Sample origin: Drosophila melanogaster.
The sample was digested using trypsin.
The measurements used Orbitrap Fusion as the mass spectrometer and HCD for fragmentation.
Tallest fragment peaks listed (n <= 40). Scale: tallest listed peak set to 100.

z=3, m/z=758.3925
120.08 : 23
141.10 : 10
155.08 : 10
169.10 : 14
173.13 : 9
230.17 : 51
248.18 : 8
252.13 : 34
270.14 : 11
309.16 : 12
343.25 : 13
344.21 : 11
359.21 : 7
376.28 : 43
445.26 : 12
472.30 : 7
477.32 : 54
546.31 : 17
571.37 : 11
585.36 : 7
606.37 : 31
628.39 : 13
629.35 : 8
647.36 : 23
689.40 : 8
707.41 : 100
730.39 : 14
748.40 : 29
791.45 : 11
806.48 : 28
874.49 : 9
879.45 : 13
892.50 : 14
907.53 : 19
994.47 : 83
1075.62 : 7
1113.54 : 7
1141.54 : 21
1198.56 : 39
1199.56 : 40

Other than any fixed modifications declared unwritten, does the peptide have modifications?
Yes. Modification entry: a TMT 6/10/11-plex tag on the N-terminus and a TMT 6/10/11-plex tag on K17.

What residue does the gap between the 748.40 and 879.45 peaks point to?
The match is methionine (M): gap 131.05, residue mass 131.04.

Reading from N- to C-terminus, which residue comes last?
The residue is lysine (K).

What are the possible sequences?
(+229.16)-NTTTTMDFGPATVTETK(+229.16)
Confidence in the match: 90%

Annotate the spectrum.
707.41,y4
994.47,b7
477.32,y2
230.17,intact tag
376.28,y1
1199.56,b9 iso1
1198.56,b9
252.13,internal-PAT-H2O
606.37,y3
748.40,b5
806.48,y5
647.36,b4
120.08,immonium F
1141.54,b8
907.53,y6
546.31,b3
730.39,b5-H2O
169.10,internal-PA
879.45,b6
445.26,b2
270.14,internal-PAT
344.21,b1
155.08,internal-GP
141.10,internal-PA-CO
689.40,y4-H2O
629.35,b4-H2O
1113.54,a8
1075.62,y8